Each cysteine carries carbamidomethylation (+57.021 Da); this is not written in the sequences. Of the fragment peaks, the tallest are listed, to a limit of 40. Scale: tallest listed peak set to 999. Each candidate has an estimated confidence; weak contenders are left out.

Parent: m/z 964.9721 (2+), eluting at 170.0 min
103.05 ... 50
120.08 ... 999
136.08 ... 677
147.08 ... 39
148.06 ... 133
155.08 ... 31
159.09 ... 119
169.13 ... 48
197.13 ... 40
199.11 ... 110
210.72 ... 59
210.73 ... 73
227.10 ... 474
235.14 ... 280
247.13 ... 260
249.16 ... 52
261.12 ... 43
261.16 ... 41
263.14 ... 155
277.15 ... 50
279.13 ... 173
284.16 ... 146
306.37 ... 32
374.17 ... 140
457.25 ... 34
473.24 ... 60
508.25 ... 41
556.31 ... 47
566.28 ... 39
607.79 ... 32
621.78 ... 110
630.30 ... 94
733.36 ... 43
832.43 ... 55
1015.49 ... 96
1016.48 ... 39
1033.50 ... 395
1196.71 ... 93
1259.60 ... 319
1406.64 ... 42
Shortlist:
#1 VPYPVFESNPEFLYVE	very high, 99%
PTMs: none
Formula: C94H129N17O27
Precursor mass error: +2.7 ppm
Bonds covered: 8 of 15
Species: Homo sapiens
Neutral mass: 1927.930 Da
Peptide ends: one end was not made by the enzyme
Stretches of unproven order: V1-P2, Y3-P4, F6-E7, S8-N9, P10-E11, F12-Y14
Labelled peaks:
120.08 Imm-F
136.08 Imm-Y
148.06 y1
169.13 a2
197.13 b2
199.11 internal PE-CO
227.10 internal PE
235.14 internal YV-CO
247.13 y2
249.16 internal LY-CO
261.12 internal PY
261.16 internal FL
263.14 internal YV
277.15 internal LY
374.17 internal PEF
457.25 b4
473.24 internal PVFE
556.31 b5
733.36 internal PYPVFE
832.43 b7
1015.49 b9-H2O
1016.48 b9-NH3
1033.50 b9
1259.60 b11

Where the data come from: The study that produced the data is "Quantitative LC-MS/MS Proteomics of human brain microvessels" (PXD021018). Material from Homo sapiens was analysed. enzyme=trypsin. Mass spectrometer Q Exactive HF, fragmentation HCD.